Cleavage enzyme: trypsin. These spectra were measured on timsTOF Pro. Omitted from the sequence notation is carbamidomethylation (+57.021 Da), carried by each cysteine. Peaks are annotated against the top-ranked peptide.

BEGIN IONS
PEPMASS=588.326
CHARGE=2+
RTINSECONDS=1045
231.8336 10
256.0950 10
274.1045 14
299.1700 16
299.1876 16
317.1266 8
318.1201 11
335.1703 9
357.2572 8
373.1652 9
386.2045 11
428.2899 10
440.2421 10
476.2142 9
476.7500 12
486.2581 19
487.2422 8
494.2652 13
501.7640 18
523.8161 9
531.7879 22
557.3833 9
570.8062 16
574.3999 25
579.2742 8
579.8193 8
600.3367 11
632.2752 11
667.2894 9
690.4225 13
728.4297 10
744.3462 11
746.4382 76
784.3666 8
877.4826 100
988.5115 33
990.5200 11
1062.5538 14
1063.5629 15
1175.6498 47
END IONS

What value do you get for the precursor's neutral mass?
Taking the proton mass 1.00728 off the m/z and then multiplying by 2 gives 1174.637 Da.

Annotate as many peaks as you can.
int GDT-H2O (256.0950), int GDT (274.1045), b3 (299.1700), int GQM (317.1266), int TVKV (428.2899), b5 (487.2422), y9-H2O^2 (494.2652), y10^2 (531.7879), y5 (574.3999), parent-NH3^2 (579.8193), y7-H2O (728.4297), y7 (746.4382), b8-H2O (784.3666), y8 (877.4826), y9-NH3 (988.5115), y10 (1062.5538), y10 isotope (1063.5629), parent (1175.6498)

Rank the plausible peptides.
LGQMGDTVKVK
Match probability: 0.99

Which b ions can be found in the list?
b3 and b5.